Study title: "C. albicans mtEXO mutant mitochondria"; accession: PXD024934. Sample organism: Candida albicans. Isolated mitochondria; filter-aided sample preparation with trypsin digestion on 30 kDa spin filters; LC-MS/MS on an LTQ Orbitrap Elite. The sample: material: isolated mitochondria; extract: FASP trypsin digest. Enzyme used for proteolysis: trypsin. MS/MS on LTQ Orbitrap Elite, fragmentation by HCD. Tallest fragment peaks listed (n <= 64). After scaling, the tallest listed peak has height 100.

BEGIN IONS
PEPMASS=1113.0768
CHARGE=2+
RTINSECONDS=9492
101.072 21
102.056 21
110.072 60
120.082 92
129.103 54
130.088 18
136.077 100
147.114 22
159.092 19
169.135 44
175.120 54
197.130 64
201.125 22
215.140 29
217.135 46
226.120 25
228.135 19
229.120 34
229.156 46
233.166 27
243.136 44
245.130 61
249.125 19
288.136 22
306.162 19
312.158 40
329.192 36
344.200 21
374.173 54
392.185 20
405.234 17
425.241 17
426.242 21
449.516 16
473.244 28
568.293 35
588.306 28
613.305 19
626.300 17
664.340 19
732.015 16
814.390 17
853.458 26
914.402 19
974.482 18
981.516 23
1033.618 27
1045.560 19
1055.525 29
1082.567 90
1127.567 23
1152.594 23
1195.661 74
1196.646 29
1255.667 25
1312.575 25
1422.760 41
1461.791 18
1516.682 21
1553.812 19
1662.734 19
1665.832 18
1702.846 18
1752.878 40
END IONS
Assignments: 136.077 -> Y immonium, 120.082 -> F immonium, 1082.567 -> y9, 1195.661 -> y10, 197.130 -> b2, 374.173 -> int PFE, 175.120 -> y1, 169.135 -> a2, 1422.760 -> y12, 1752.878 -> y15, 568.293 -> y4, 473.244 -> b4, 853.458 -> y7, 981.516 -> y8, 101.072 -> Q immonium, 344.200 -> b3, 102.056 -> E immonium, 664.340 -> y5-NH3, 306.162 -> y2, 1665.832 -> y14, 405.234 -> y3
Rank 1: VPFESNENLITQTALYVMR
Confidence in the match: 99%
Modifications: none
Calculated mass: 2224.1198 Da
Protein match: Homoserine kinase (THR1, Q92209)
Measured neutral mass: 2224.139 Da
Residues whose order the peaks leave open: V1-P2, N6-E7, N8-L9, T13-L15